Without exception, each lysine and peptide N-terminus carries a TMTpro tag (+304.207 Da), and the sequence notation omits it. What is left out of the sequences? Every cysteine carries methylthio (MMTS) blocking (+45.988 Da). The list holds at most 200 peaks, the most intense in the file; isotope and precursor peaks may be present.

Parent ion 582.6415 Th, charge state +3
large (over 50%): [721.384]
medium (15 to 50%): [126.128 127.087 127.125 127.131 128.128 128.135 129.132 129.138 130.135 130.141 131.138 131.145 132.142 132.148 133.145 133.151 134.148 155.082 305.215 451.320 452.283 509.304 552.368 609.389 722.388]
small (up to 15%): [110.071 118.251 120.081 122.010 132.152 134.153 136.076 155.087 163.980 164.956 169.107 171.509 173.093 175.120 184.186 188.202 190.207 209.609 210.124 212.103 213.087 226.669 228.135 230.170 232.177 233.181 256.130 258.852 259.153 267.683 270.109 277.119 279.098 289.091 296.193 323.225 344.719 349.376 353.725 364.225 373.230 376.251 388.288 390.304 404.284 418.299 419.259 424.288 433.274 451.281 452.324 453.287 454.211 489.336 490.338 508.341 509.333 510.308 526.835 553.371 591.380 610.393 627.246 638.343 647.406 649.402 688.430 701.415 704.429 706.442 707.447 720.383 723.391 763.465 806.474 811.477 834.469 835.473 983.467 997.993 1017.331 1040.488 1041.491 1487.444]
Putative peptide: FGPDICGPGTK
ID confidence: 99%
Other possibilities: none found
Formula: C65[13C]14H126N14[15N]4O21S2
Mass error: -6.3 ppm
Species: Homo sapiens
Observed mass: 1744.903 Da
Termini: one end was not made by the enzyme
Order not fixed by the main ion series: P3-D4
Fragment assignments:
m/z 451.320: y1
m/z 552.368: y2
m/z 609.389: y3
m/z 706.442: y4
m/z 353.725: y4^2
m/z 763.465: y5
m/z 452.283: b1
m/z 509.304: b2
m/z 721.384: b4
m/z 834.469: b5
m/z 983.467: b6
m/z 1040.488: b7
m/z 267.683: y2-H2O^2
m/z 591.380: y3-H2O
m/z 296.193: y3-H2O^2
m/z 688.430: y4-H2O
m/z 344.719: y4-H2O^2
m/z 373.230: y5-H2O^2
m/z 424.288: a1
m/z 806.474: a5
m/z 127.087: GP-CO internal
m/z 155.082: GP internal
m/z 212.103: GPG internal
m/z 213.087: PD internal
m/z 256.130: PGT internal
m/z 270.109: GPD internal
m/z 120.081: imm F
m/z 305.215: tag ion
m/z 126.128: tag reporter
m/z 127.125: tag reporter
m/z 127.131: tag reporter
m/z 128.128: tag reporter
m/z 128.135: tag reporter
m/z 129.132: tag reporter
m/z 129.138: tag reporter
m/z 130.135: tag reporter
m/z 130.141: tag reporter
m/z 131.138: tag reporter
m/z 131.145: tag reporter
m/z 132.142: tag reporter
m/z 132.148: tag reporter
m/z 132.152: tag reporter
m/z 133.145: tag reporter
m/z 133.151: tag reporter
m/z 134.148: tag reporter
m/z 134.153: tag reporter
m/z 452.324: y1 iso1
m/z 453.287: b1 iso1
m/z 510.308: b2 iso1
m/z 553.371: y2 iso1
m/z 610.393: y3 iso1
m/z 707.447: y4 iso1
m/z 722.388: b4 iso1
m/z 723.391: b4 iso2
m/z 835.473: b5 iso1
m/z 1041.491: b7 iso1

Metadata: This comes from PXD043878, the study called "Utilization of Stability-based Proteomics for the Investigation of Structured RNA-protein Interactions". Species: Homo sapiens. Sample conditions: strain: LNCaP; material: nuclear lysate. The protease used was trypsin. How were the spectra acquired? On Orbitrap Exploris 480, using HCD.